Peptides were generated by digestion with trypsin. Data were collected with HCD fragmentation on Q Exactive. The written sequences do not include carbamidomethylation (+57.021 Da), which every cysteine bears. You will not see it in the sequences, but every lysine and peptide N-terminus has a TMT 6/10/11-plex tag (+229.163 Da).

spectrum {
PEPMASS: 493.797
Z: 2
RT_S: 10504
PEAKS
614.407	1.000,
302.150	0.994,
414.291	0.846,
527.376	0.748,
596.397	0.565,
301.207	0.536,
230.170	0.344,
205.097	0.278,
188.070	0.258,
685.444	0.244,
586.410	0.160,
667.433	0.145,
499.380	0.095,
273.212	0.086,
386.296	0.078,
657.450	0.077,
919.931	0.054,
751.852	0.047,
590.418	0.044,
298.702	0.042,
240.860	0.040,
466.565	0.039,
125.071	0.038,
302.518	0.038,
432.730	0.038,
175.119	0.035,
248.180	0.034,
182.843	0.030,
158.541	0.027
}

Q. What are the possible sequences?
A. ALLSAPW, 0.99

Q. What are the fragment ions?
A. y1 +W = 205.097, y2 +P = 302.150, b1 +A = 301.207, b2 +L = 414.291, b3 +L = 527.376, b4 +S = 614.407, b5 +A = 685.444, b4-H2O = 596.397, b5-H2O = 667.433, a1 = 273.212, a2 = 386.296, a3 = 499.380, a4 = 586.410, a5 = 657.450, whole tag = 230.170

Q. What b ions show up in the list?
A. b1, b2, b3, b4 and b5.

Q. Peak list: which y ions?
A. y1 and y2.